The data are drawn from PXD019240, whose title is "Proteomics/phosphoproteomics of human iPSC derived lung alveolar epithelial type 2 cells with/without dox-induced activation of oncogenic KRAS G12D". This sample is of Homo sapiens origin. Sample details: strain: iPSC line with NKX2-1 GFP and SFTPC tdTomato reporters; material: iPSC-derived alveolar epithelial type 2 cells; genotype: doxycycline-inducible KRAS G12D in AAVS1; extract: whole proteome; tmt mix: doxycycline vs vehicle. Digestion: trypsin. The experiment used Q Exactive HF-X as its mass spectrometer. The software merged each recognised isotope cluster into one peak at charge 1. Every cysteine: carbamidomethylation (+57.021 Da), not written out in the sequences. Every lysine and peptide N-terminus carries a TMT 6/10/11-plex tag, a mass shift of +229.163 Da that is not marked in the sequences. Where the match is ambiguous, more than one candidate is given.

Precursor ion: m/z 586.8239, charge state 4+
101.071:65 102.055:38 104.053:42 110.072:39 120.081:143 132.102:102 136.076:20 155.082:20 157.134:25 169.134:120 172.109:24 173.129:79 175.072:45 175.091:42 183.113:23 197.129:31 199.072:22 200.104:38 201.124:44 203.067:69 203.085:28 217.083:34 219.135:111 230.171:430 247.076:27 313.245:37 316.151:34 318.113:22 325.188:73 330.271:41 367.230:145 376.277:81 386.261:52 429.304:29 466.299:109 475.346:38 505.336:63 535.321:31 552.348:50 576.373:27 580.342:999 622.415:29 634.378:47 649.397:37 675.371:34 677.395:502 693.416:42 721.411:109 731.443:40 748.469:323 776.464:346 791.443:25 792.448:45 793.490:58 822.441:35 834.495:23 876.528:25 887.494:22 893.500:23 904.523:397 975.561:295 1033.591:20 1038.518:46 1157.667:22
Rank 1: HVNPVQALSEFKAMDSI
How sure: 99%
Next best: none in contention
Calculated monoisotopic mass: 2343.2662 Da
Precursor mass error: +0.1 ppm
Cleavages seen: 10 of 16
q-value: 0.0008
Protein match: Catenin alpha-1 (CTNNA1, P35221)
Protein's organism: Homo sapiens
Neutral mass: 2343.266 Da
Identified fragments: 101.071 (immonium Q) | 102.055 (immonium E) | 104.053 (immonium M) | 110.072 (immonium H) | 120.081 (immonium F) | 132.102 (y1) | 169.134 (internal-PV-CO) | 172.109 (internal-QA-CO) | 175.072 (internal-DS-CO) | 175.091 (internal-AM-CO) | 197.129 (internal-PV) | 199.072 (internal-SE-H2O) | 200.104 (internal-QA) | 201.124 (y2-H2O) | 203.067 (internal-DS) | 203.085 (internal-AM) | 217.083 (internal-SE) | 219.135 (y2) | 230.171 (whole tag) | 247.076 (internal-MD) | 316.151 (y3-H2O) | 318.113 (internal-AMD) | 325.188 (internal-PVQ) | 367.230 (b1) | 429.304 (internal-KA) | 466.299 (b2) | 505.336 (internal-FK) | 552.348 (a3) | 576.373 (internal-FKA) | 580.342 (b3) | 634.378 (internal-EFK) | 649.397 (a4) | 675.371 (internal-KAMD) | 677.395 (b4) | 721.411 (internal-SEFK) | 748.469 (a5) | 776.464 (b5) | 876.528 (a6) | 887.494 (b6-NH3) | 893.500 (y6) | 904.523 (b6) | 975.561 (b7) | 1157.667 (b9-H2O)